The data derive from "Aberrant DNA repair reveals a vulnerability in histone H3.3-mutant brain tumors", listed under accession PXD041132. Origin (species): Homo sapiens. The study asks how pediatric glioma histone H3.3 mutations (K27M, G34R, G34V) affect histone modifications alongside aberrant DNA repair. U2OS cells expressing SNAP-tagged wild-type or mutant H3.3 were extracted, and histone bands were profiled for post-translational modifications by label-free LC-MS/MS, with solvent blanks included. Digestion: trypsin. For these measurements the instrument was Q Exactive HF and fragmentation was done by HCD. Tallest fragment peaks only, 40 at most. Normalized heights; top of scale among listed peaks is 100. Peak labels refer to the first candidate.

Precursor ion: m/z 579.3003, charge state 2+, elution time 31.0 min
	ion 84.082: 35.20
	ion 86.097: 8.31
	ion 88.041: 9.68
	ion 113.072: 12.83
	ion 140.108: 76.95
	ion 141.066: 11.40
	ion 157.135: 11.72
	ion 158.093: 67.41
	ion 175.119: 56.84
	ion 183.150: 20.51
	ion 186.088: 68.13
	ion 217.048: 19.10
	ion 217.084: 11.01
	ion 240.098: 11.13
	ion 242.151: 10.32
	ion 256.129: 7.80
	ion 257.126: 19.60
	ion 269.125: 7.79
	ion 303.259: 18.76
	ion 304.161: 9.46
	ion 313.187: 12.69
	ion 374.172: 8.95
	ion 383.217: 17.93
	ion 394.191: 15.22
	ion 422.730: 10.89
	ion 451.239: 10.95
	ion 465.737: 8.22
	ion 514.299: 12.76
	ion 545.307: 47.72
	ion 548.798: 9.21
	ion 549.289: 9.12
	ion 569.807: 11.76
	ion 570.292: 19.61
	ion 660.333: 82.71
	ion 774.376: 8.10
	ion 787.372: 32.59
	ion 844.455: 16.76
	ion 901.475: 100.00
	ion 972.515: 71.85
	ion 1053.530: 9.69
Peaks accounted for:
m/z 175.119: y1 +R
m/z 304.161: y2 +E
m/z 545.307: y4 +GK[Propionyl]
m/z 660.333: y5 +D
m/z 844.455: y6 +K[Propionyl]
m/z 422.730: y6^2+
m/z 901.475: y7 +G
m/z 451.239: y7^2+
m/z 972.515: y8 +A
m/z 186.088: b2 +NA
m/z 257.126: b3 +A
m/z 240.098: b3-NH3
m/z 158.093: a2
m/z 570.292: precursor-H2O^2+
m/z 242.151: internal GK[Propionyl]
m/z 313.187: internal AGK[Propionyl]
m/z 88.041: imm(D)
Candidate peptides:
#1 NAAGK[Propionyl]DGK[Propionyl]ER | fairly high, 90%
Modified residues: propionylation on K5 and propionylation on K8 | Monoisotopic mass: 1156.5837 Da | Mass error: +2.1 ppm | Intensity explained: 62% | Backbone bonds with an ion: 7 of 9 | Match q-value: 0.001 | Protein match: Striatin-4 (STRN4, Q9NRL3) | Position in protein: 247-256 | Taxon: Homo sapiens | Stretches of unproven order: N1-A2, G7-K8